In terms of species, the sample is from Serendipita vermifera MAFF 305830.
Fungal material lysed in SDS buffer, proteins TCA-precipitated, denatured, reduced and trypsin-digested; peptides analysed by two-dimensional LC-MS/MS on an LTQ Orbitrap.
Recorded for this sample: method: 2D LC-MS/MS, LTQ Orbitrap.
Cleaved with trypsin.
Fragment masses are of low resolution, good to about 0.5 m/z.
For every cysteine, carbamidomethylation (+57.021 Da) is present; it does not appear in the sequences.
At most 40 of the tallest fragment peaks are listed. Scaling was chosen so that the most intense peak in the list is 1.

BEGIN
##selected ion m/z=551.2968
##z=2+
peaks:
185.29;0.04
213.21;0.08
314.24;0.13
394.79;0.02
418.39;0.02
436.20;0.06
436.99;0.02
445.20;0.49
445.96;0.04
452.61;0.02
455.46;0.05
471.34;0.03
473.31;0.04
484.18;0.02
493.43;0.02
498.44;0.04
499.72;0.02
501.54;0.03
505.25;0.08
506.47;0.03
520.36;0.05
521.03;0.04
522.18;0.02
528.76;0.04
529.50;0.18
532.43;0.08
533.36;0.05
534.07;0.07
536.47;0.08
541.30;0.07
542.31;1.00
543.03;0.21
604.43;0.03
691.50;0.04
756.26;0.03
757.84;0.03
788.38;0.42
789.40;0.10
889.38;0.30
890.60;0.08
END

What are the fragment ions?
y(5) 505.25; y(6) +V 604.43; y(7) +S 691.50; y(8) +P 788.38; y(8)^2 394.79; y(9) +T 889.38; y(9)^2 445.20; b(2) +LV 213.21; b(3) +T 314.24; b(5) +PS 498.44; a(2) 185.29; precursor-H2O^2 542.31; y(8) 13C 789.40

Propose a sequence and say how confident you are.
LVTPSVSAGDR - 99%

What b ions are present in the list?
b2, b3 and b5.